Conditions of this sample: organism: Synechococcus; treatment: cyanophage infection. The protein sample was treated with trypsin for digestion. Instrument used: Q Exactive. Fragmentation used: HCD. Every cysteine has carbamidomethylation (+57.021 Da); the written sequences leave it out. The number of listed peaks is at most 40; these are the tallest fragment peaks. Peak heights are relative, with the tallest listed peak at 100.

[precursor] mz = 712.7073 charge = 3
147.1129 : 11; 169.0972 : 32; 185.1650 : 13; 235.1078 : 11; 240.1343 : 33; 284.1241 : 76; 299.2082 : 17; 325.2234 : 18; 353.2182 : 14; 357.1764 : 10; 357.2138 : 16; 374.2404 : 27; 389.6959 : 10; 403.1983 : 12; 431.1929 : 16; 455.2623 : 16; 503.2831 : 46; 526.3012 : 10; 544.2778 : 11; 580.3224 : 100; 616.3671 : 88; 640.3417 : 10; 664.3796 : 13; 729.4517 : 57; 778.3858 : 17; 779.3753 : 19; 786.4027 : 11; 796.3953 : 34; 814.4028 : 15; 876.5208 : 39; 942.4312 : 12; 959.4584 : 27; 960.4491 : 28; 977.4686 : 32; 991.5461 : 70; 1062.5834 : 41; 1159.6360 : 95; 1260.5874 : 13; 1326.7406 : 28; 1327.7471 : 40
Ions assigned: y1 +K (147.1129), y3 +NL (374.2404), y4 +E (503.2831), y5 +L (616.3671), y6 +L (729.4517), y7 +F (876.5208), y8 +D (991.5461), y9 +A (1062.5834), y10 +P (1159.6360), y10²⁺ (580.3224), b5 (455.2623), b6 +A (526.3012), b7 +N (640.3417), b9 +SS (814.4028), b10 +Y (977.4686), b13 +PAD (1260.5874), y3-NH3 (357.2138), b9-H2O (796.3953), b10-H2O (959.4584), b10-NH3 (960.4491), int(PA) (169.0972), int(PAD) (284.1241), int(LEN) (357.1764), int(PADF) (431.1929), int(PADFL) (544.2778)
Match: VGGIQANSSYPADFLLENLK
Match confidence: 99%
Modified residues: none | Chemical formula: C96H150N24O31 | Calculated mass: 2135.0899 Da | Intensity explained: 77% | Bond coverage: 13 of 19